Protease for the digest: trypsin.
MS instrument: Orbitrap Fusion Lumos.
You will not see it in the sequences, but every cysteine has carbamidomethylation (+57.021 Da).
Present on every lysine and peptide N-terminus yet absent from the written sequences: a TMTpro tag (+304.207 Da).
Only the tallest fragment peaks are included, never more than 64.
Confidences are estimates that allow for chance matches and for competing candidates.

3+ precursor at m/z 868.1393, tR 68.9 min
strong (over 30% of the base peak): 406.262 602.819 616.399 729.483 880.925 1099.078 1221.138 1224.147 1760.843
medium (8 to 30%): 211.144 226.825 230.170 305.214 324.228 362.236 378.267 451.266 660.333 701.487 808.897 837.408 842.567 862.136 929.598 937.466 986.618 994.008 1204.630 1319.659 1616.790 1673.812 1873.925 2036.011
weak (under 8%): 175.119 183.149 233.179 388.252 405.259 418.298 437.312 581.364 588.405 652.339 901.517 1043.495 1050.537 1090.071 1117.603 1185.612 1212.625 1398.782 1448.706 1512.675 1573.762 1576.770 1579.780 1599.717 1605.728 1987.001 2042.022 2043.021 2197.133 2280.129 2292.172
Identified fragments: [(175.12, "y1"), (901.52, "y4"), (451.27, "y4^2+"), (1117.60, "y6"), (1204.63, "y7"), (602.82, "y7^2+"), (1319.66, "y8"), (660.33, "y8^2+"), (1448.71, "y9"), (1616.79, "y11"), (808.90, "y11^2+"), (1673.81, "y12"), (837.41, "y12^2+"), (1760.84, "y13"), (880.93, "y13^2+"), (1873.93, "y14"), (937.47, "y14^2+"), (1987.00, "y15"), (994.01, "y15^2+"), (2197.13, "y17"), (1099.08, "y17^2+"), (406.26, "b1"), (616.40, "b3"), (729.48, "b4"), (842.57, "b5"), (929.60, "b6"), (986.62, "b7"), (1398.78, "b11"), (1090.07, "y17-H2O^2+"), (378.27, "a1"), (588.41, "a3"), (701.49, "a4"), (862.14, "p-H2O^3+"), (183.15, "int. PL-CO"), (211.14, "int. PL"), (324.23, "int. PLI"), (437.31, "int. PLII"), (581.36, "int. PLIISG"), (305.21, "cleaved tag")]
Potential peptides:
1. TPLIISGPAEDSSEMYKR (prob. 0.99)
Modifications: only the fixed ones; Chemical formula: C102[13C]14H190N24[15N]4O36S; Theoretical neutral mass: 2601.3969 Da; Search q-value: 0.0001; Order not shown by the fragments: P2-L3, P8-A9, S13-E14, M15-K17